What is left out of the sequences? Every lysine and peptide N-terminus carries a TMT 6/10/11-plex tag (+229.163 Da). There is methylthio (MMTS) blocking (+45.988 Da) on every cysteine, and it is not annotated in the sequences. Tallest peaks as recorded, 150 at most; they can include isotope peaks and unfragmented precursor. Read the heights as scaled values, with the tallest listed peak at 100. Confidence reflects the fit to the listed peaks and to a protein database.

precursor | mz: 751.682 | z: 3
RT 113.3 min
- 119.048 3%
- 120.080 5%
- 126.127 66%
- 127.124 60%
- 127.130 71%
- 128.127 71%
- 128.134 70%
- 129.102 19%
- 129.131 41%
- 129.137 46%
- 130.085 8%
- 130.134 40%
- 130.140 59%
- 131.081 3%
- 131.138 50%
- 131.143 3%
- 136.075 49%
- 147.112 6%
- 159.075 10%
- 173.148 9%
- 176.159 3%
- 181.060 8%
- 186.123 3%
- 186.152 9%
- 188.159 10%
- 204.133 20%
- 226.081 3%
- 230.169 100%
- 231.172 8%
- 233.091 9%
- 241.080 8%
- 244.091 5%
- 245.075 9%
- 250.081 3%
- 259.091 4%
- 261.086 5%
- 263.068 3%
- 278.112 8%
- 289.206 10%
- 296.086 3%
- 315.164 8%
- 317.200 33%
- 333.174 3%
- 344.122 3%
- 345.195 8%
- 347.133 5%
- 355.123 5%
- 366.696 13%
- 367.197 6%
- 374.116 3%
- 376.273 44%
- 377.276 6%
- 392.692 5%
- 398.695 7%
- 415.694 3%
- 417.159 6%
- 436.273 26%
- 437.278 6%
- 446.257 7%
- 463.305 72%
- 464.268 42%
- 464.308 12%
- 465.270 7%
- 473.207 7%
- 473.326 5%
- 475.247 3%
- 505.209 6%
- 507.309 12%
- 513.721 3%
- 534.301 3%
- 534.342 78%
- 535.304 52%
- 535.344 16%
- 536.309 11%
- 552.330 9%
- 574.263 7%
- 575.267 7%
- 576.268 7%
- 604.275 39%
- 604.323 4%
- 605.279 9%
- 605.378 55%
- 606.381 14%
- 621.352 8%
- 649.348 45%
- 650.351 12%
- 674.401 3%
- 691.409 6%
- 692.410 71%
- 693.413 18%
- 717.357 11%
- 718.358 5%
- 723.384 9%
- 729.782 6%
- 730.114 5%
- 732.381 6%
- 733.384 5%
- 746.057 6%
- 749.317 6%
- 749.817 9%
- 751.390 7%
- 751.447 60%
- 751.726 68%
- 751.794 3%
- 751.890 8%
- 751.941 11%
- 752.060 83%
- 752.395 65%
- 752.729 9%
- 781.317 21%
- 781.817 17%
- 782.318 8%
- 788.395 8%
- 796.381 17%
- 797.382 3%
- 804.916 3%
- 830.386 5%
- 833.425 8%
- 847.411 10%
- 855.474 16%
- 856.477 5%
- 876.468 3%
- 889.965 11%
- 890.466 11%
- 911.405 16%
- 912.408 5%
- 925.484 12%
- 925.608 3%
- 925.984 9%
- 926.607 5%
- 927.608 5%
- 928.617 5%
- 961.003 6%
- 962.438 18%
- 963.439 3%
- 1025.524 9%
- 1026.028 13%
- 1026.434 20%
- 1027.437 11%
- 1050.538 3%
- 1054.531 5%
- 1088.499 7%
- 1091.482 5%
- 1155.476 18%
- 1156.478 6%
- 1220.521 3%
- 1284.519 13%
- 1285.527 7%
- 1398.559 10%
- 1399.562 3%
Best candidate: SFANM[Oxidation]DDEENYSAASK - high
Mods: oxidation on M5
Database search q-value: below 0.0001
Neutral mass: 2252.024 Da
Residues the ladder does not order: none
Explained peaks: 120.080 imm(F), 126.127 tag reporter, 127.124 tag reporter, 127.130 tag reporter, 128.127 tag reporter, 128.134 tag reporter, 129.131 tag reporter, 129.137 tag reporter, 130.134 tag reporter, 130.140 tag reporter, 131.081 internal SA-CO, 131.138 tag reporter, 131.143 tag reporter, 136.075 imm(Y), 159.075 internal SA, 226.081 internal EN-H2O, 230.169 whole tag, 231.172 whole tag M+1, 241.080 internal EE-H2O, 244.091 internal EN, 245.075 internal DE, 259.091 internal EE, 263.068 internal M[Oxidation]D, 278.112 internal NY, 289.206 a1, 317.200 b1, 374.116 internal DEE, 376.273 y1, 377.276 y1 M+1, 436.273 a2, 437.278 a2 M+1, 446.257 b2-H2O, 463.305 y2, 464.268 b2, 464.308 y2 M+1, 465.270 b2 M+1, 507.309 a3, 534.342 y3, 535.304 b3, 535.344 y3 M+1, 536.309 b3 M+1, 605.378 y4, 606.381 y4 M+1, 621.352 a4, 649.348 b4, 650.351 b4 M+1, 674.401 y5-H2O, 692.410 y5, 693.413 y5 M+1, 732.381 b5-CH4SO, 733.384 b5-CH4SO M+1, 796.381 b5, 797.382 b5 M+1, 847.411 b6-CH4SO, 855.474 y6, 856.477 y6 M+1, 911.405 b6, 912.408 b6 M+1, 962.438 b7-CH4SO, 963.439 b7-CH4SO M+1, 1026.434 b7, 1027.437 b7 M+1, 1091.482 b8-CH4SO, 1155.476 b8, 1156.478 b8 M+1, 1220.521 b9-CH4SO, 1284.519 b9, 1285.527 b9 M+1, 1398.559 b10, 1399.562 b10 M+1

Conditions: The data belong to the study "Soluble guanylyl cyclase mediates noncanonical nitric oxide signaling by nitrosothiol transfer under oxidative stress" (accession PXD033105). The study's record names Mus musculus and Rattus norvegicus. Cleaved with trypsin. Instrument = Q Exactive HF.